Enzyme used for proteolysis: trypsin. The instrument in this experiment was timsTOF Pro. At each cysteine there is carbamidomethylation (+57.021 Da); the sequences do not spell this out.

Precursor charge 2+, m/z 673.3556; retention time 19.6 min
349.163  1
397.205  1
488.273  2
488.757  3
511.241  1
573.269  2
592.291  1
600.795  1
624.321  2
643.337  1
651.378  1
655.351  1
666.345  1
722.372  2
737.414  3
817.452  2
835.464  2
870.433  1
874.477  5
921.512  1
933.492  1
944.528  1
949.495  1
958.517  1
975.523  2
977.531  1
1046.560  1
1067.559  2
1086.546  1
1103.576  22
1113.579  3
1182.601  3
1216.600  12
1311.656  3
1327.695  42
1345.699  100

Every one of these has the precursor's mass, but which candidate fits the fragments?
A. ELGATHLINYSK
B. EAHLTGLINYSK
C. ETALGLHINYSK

Answer: A, ELGATHLINYSK.

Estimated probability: 99%
Fragment matches: 1345.70 (precursor); 1103.58 (y(10)); 874.48 (y(7)); 1182.60 (b(11)-NH3); 737.41 (y(6)); 624.32 (y(5)); 817.45 (b(8)-H2O); 835.46 (b(8)); 975.52 (y(8)); 722.37 (b(7)); 488.27 (y(8)++); 397.21 (y(3)); 511.24 (y(4)); 949.50 (b(9)); 958.52 (y(8)-NH3); 1046.56 (y(9)); 1086.55 (y(10)-NH3); 921.51 (a(9))